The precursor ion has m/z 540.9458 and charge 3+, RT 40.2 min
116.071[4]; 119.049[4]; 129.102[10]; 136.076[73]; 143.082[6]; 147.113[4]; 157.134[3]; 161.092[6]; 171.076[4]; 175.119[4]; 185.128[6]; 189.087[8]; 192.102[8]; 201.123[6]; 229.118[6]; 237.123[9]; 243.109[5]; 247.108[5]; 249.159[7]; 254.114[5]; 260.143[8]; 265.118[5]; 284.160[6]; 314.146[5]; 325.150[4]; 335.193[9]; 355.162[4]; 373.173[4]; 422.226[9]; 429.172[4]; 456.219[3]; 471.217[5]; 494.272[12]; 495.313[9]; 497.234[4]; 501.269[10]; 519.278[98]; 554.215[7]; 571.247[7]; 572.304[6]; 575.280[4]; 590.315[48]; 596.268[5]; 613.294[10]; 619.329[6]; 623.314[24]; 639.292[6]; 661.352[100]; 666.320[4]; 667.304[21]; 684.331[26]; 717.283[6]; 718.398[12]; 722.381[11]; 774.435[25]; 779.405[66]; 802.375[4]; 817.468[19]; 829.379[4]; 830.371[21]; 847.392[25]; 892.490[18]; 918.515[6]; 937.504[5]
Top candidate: LDNQAAAYIAAPSSTK (confident, 99%)
Modifications: none
Error: +0.0 ppm
Bond coverage: 11 of 15
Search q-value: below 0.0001
Source protein: Arginase (SMACR_03556, A0A8S9A3X1)
Precursor neutral mass: 1619.816 Da
Order not shown by the fragments: L1-D2, N3-Q4, S14-T15
Annotation:
116.071[4] = y2-NH3++; 119.049[4] = unknown; 129.102[10] = y1-H2O; 136.076[73] = imm(Y); 143.082[6] = AA internal; 147.113[4] = y1; 157.134[3] = IA-CO internal; 161.092[6] = ST-CO internal; 171.076[4] = ST-H2O internal; 175.119[4] = unknown; 185.128[6] = IA internal; 189.087[8] = ST internal; 192.102[8] = unknown; 201.123[6] = a2; 229.118[6] = b2; 237.123[9] = unknown; 243.109[5] = NQ internal; 247.108[5] = unknown; 249.159[7] = unknown; 254.114[5] = unknown; 260.143[8] = y5++; 265.118[5] = unknown; 284.160[6] = unknown; 314.146[5] = NQA internal; 325.150[4] = b3-H2O; 335.193[9] = y3; 355.162[4] = unknown; 373.173[4] = PSST internal; 422.226[9] = y4; 429.172[4] = DNQA internal; 456.219[3] = unknown; 471.217[5] = b4; 494.272[12] = unknown; 495.313[9] = unknown; 497.234[4] = unknown; 501.269[10] = y5-H2O; 519.278[98] = y5; 554.215[7] = unknown; 571.247[7] = unknown; 572.304[6] = y6-H2O; 575.280[4] = unknown; 590.315[48] = y6; 596.268[5] = b6-NH3; 613.294[10] = b6; 619.329[6] = unknown; 623.314[24] = unknown; 639.292[6] = unknown; 661.352[100] = y7; 666.320[4] = b7-H2O; 667.304[21] = b7-NH3; 684.331[26] = b7; 717.283[6] = unknown; 718.398[12] = unknown; 722.381[11] = unknown; 774.435[25] = y8; 779.405[66] = unknown; 802.375[4] = unknown; 817.468[19] = unknown; 829.379[4] = b8-H2O; 830.371[21] = b8-NH3; 847.392[25] = b8; 892.490[18] = unknown; 918.515[6] = unknown; 937.504[5] = y9
Probably co-isolated: YTVVEELTK (2+), giving b2 265.118, y5 619.329, y6 718.398, y7 817.468, y8 918.515

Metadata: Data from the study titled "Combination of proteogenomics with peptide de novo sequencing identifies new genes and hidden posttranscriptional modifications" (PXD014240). Sample from Sordaria macrospora. Sample details: strain: R19027 (wild type); genotype: wild type; genome: PRJNA391581; material: mycelium; time: 7 days; medium: BMM liquid medium; method: trypsin digestion, pH 8. Proteins were proteolysed with trypsin.